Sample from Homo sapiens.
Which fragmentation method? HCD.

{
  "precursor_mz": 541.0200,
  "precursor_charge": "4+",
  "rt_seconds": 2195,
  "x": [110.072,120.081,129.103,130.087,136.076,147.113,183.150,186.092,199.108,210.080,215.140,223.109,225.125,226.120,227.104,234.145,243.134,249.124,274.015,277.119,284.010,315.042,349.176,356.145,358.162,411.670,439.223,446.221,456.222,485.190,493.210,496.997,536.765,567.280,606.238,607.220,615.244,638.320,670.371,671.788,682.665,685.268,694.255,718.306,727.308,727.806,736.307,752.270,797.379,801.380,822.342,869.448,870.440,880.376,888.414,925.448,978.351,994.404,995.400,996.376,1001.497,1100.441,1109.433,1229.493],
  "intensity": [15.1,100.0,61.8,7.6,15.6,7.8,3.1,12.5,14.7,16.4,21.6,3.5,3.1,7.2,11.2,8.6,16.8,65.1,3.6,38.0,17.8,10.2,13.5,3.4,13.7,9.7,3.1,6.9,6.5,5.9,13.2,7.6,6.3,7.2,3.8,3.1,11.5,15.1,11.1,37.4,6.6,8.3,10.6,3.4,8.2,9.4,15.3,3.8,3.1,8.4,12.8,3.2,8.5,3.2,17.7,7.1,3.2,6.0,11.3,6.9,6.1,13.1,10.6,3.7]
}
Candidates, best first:
* PEEEAEHPIKISYAQYEK	0.99
Formula: C97H145N23O33
Theoretical neutral mass: 2160.0375 Da
Species: Homo sapiens
Order not fixed by the main ion series: P1-E2, A5-E6, P8-K10, Y16-E17
Peaks accounted for: 110.072 = immonium H | 129.103 = y1-H2O | 130.087 = y1-NH3 | 136.076 = immonium Y | 147.113 = y1 | 199.108 = a2 | 227.104 = b2 | 356.145 = b3 | 411.670 = b7 2+ | 439.223 = y3 | 485.190 = b4 | 536.765 = precursor-NH3 4+ | 567.280 = y4 | 638.320 = y5 | 670.371 = y11 2+ | 685.268 = b6 | 801.380 = y6 | 888.414 = y7 | 1001.497 = y8